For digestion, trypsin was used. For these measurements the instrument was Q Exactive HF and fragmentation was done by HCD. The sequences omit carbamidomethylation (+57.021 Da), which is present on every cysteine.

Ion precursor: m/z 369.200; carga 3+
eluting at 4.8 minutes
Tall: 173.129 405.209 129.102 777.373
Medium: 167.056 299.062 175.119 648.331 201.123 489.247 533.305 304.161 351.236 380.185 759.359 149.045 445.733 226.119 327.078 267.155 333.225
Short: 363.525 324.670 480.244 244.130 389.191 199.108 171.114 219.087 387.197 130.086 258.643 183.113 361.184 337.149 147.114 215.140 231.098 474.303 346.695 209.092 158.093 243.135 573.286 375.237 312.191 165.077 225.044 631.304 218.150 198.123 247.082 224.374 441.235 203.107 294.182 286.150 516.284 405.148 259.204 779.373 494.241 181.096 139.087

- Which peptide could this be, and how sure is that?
  KSLEDKTER, 99%

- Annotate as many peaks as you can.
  [(158.093, "y1-NH3"), (173.129, "internal SL-CO"), (175.119, "y1"), (183.113, "internal SL-H2O"), (198.123, "b2-H2O"), (199.108, "b2-NH3"), (201.123, "internal SL"), (203.107, "y3^2"), (215.140, "internal LE-CO"), (231.098, "internal TE"), (243.135, "internal LE"), (244.130, "internal DK"), (258.643, "y4-NH3^2"), (267.155, "y4^2"), (286.150, "y2-H2O"), (304.161, "y2"), (312.191, "b3-NH3"), (324.670, "y5^2"), (363.525, "precursor-NH3^3"), (380.185, "y6-H2O^2"), (387.197, "y3-H2O"), (389.191, "y6^2"), (405.209, "y3"), (441.235, "b4-NH3"), (445.733, "y7^2"), (480.244, "y8-H2O^2"), (489.247, "y8^2"), (516.284, "y4-NH3"), (533.305, "y4"), (573.286, "b5"), (631.304, "y5-NH3"), (648.331, "y5"), (759.359, "y6-H2O"), (777.373, "y6")]

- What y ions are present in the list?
  y1, y2, y3, y4, y5, y6, y7 and y8.

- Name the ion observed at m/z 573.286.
  m/z: 573.286 | Ion: b5 | Description: the first 5 residues (KSLED), charge 1+

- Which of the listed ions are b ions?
  b5.

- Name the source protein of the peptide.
  Prothrombin (F2, P00734), residues 345 to 353.